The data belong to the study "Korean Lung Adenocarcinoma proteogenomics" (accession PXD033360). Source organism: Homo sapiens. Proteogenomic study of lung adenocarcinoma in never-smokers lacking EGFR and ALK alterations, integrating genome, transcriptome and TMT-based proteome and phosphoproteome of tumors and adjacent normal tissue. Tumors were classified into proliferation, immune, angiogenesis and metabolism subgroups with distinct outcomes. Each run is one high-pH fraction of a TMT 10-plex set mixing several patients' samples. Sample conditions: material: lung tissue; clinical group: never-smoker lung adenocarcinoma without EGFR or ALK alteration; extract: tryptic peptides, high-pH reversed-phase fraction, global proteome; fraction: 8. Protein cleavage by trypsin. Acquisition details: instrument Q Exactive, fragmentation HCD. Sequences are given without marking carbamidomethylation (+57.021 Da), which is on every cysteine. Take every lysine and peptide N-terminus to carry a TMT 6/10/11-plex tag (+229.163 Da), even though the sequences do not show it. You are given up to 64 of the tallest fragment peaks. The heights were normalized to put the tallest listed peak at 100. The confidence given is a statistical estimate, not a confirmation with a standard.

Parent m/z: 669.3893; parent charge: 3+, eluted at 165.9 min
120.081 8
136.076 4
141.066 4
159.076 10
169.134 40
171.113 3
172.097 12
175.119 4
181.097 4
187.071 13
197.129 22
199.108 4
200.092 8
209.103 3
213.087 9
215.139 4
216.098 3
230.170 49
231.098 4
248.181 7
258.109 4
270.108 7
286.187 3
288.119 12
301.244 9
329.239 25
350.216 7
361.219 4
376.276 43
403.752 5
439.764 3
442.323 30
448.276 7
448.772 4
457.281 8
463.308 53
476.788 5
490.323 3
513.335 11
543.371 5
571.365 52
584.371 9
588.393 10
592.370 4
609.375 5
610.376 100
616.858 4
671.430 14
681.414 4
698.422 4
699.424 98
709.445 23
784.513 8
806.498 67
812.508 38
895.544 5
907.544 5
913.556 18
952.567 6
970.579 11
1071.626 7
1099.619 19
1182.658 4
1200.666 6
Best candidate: VLEQLTGQ[Deamidated]TPVFSK, 99%
Chemical formula: C86[13C]8H154N18[15N]2O27
Theoretical neutral mass: 2005.1501 Da
Precursor error: -2.0 ppm
Share of listed intensity explained: 87%
Bonds covered: 13 of 13
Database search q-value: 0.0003
Source protein: Large ribosomal subunit protein uL5 (RPL11, P62913)
Organism: Homo sapiens
Stretches of unproven order: none
What each peak is: 610.38 y3, 699.42 b4, 806.50 y5, 463.31 y2, 571.37 b3, 230.17 whole tag, 376.28 y1, 169.13 int. PV-CO, 812.51 b5, 442.32 b2, 329.24 b1, 709.45 y4, 197.13 int. PV, 1099.62 b8, 913.56 b6, 671.43 a4, 187.07 int. GQ[Deamidated], 288.12 int. TGQ[Deamidated], 970.58 b7, 159.08 int. TG, 301.24 a1, 213.09 int. Q[Deamidated]T-H2O, 784.51 a5, 120.08 Imm-F, 270.11 int. TGQ[Deamidated]-H2O, 1071.63 a8, 1200.67 b9, 952.57 b7-H2O, 895.54 b6-H2O, 403.75 y5^2, 543.37 a3, 907.54 y6, 1182.66 b9-H2O, 231.10 int. Q[Deamidated]T, 215.14 int. LT, 258.11 int. EQ, 141.07 int. TG-H2O, 592.37 y3-H2O, 199.11 int. TP, 681.41 b4-H2O, 181.10 int. TP-H2O, 171.11 int. TP-CO